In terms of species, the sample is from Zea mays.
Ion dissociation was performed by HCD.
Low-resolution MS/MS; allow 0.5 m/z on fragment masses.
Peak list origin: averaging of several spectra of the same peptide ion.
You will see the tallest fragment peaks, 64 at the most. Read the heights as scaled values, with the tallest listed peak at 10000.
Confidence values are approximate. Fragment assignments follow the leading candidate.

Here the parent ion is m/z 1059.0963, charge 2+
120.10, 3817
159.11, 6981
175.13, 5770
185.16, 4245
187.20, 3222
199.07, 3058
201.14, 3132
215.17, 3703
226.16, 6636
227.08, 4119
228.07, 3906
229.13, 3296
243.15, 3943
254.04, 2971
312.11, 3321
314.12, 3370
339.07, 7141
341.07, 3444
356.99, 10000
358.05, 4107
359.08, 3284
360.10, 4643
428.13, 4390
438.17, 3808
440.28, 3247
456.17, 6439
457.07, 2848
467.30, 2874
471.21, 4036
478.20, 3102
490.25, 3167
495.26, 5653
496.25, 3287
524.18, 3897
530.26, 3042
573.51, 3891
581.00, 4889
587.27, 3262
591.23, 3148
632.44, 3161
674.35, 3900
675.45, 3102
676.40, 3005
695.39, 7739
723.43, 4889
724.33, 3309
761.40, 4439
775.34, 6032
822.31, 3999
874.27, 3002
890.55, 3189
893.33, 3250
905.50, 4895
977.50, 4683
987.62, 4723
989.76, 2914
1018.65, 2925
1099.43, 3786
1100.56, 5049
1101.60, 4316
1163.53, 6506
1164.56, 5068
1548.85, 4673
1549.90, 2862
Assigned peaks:
360.10 → y4
530.26 → y6 +AV
587.27 → y7 +G
674.35 → y8 +S
775.34 → y9 +T
987.62 → y11 +LV
1100.56 → y12 +I
1548.85 → y16
243.15 → b2 +EL
356.99 → b3 +N
456.17 → b4 +V
339.07 → b3-H2O
215.17 → a2
438.17 → b4-H2O or y10^2
1101.60 → y12+i
1549.90 → y16+i
Putative peptide: ELNVLGYEVILVTSGAVGVGK (firm, 99%)
Bond coverage: 11 of 20